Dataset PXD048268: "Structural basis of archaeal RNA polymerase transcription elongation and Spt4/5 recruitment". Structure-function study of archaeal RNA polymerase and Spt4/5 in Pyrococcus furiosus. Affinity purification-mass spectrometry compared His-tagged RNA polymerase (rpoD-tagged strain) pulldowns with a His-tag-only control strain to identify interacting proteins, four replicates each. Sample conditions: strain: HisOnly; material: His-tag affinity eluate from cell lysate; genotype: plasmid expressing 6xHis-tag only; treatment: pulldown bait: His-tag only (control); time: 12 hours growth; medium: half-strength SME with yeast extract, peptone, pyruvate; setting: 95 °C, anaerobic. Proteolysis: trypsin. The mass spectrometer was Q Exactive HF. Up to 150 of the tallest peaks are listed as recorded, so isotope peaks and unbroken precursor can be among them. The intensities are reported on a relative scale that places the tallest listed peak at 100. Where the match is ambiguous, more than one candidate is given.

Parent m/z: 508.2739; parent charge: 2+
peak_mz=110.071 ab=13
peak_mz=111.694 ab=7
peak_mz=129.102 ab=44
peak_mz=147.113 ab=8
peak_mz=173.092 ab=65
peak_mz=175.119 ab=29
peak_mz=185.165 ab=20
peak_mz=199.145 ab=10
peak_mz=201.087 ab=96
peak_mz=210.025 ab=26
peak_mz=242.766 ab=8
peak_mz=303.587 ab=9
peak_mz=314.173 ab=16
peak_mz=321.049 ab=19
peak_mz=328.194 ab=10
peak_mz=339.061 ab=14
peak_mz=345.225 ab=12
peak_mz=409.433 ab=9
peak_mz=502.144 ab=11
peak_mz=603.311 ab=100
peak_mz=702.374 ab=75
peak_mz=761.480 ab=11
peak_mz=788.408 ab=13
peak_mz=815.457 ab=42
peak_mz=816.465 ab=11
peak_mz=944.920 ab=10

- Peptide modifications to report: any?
  The answer is no.

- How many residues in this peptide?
  9 residues long.

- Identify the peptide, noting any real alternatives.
  AELVEEVAR 0.99

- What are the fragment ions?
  {"175.119": "y1", "345.225": "y3", "603.311": "y5", "702.374": "y6", "815.457": "y7", "201.087": "b2", "314.173": "b3", "328.194": "y3-NH3", "173.092": "a2", "816.465": "y7 isotope"}

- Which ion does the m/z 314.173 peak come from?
  The signal at m/z 314.173 corresponds to b3, namely the first 3 residues (AEL), charge 1+.

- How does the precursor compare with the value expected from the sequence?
  Error in ppm: -1.3 (calculated m/z 508.2746).

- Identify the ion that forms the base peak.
  At m/z 603.311 the ion is y5, which denotes the last 5 residues (EEVAR), charge 1+.

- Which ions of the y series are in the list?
  y1, y3, y5, y6 and y7.